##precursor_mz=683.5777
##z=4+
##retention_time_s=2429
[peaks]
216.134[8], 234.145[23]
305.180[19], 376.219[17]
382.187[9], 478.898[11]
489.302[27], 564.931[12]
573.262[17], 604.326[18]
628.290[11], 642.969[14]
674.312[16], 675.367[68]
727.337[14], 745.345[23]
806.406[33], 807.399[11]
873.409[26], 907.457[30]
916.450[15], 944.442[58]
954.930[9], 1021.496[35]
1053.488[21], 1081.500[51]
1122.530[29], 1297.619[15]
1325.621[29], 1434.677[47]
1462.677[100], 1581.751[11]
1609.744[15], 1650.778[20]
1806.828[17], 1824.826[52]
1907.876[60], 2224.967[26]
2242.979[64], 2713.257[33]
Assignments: 216.134: y2-18, 234.145: y2, 305.180: y3, 376.219: y4, 382.187: internal HPF, 489.302: y5, 573.262: b5, 604.326: y6, 674.312: b6, 675.367: y7, 727.337: b7-18, 745.345: b7, 806.406: y8, 873.409: b8, 907.457: y9, 916.450: a9, 944.442: b9, 954.930: b17-17^2, 1021.496: y10, 1081.500: b10, 1122.530: y11, 1297.619: a12, 1325.621: b12, 1434.677: a13, 1462.677: b13, 1581.751: a14, 1609.744: b14, 1650.778: y15, 1806.828: b16-18, 1824.826: b16, 1907.876: b17-18, 2224.967: b20-18, 2242.979: b20
Top candidate: RGETETAQAHPFHFTNTMADLAASK - 99%
Modifications: none; Calculated mass: 2730.2820 Da; Share of listed intensity explained: 90%; Cleavages seen: 18 of 24; Protein: FAD dependent oxidoreductase domain-containing protein (SMACR_06593, A0A8S8ZTL9); Protein positions: 208-232; Taxon: Sordaria macrospora; Neutral mass: 2730.282 Da

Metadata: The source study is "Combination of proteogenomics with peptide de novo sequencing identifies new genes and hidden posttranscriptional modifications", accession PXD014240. Species: Sordaria macrospora. The sample: strain: R19027 (wild type); genotype: wild type; genome: PRJNA391581; material: mycelium; time: 7 days; medium: BMM liquid medium; method: trypsin digestion, pH 8. The digesting enzyme was trypsin.